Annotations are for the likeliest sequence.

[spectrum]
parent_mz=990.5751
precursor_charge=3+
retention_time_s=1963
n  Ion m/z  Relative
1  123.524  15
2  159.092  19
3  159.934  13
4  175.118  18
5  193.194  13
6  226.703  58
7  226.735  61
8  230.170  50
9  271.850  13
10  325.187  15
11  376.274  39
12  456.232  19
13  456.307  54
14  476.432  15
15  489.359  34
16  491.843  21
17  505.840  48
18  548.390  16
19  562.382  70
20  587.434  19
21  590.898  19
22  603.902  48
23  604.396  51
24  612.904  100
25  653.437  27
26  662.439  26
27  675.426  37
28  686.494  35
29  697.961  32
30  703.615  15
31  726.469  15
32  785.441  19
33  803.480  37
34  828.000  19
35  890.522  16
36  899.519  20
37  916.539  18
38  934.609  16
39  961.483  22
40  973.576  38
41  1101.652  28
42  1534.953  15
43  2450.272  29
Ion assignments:
y1 +K[TMT6plex]: 376.27
y2 +L: 489.36
y4 +AD: 675.43
y5 +Q: 803.48
y7 +GI: 973.58
y9 +GA: 1101.65
b1 +[TMT6plex]-K[TMT6plex]: 587.43
b2 +V: 686.49
b4++ +PQ: 456.31
b5++ +V: 505.84
b6++ +L: 562.38
b7++ +T: 612.90
b8++ +V: 662.44
b9++ +A: 697.96
b10++ +G: 726.47
b14++: 899.52
b7-H2O++: 603.90
b8-H2O++: 653.44
b14-H2O++: 890.52
VPQ internal: 325.19
intact tag: 230.17
b7-H2O++ M+1: 604.40
Best match: [TMT6plex]-K[TMT6plex]VPQVLTVAGSDSGAGAGIQADLK[TMT6plex]
Probability: 99%
Mods: a TMT 6/10/11-plex tag on the N-terminus, a TMT 6/10/11-plex tag on K1 and a TMT 6/10/11-plex tag on K24
Elemental formula: C122[13C]12H228N31[15N]3O40
Calculated monoisotopic mass: 2968.7166 Da
Precursor error: -4.4 ppm
Share of listed intensity explained: 65%
Bond coverage: 16 of 23
Neutral mass: 2968.703 Da

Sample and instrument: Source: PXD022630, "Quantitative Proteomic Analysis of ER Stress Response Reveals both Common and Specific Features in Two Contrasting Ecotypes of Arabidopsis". The biological source of the sample is Arabidopsis thaliana. Sample conditions: material: whole seedlings. Digestion protease: trypsin. Fragmentation: HCD; instrument: Q Exactive.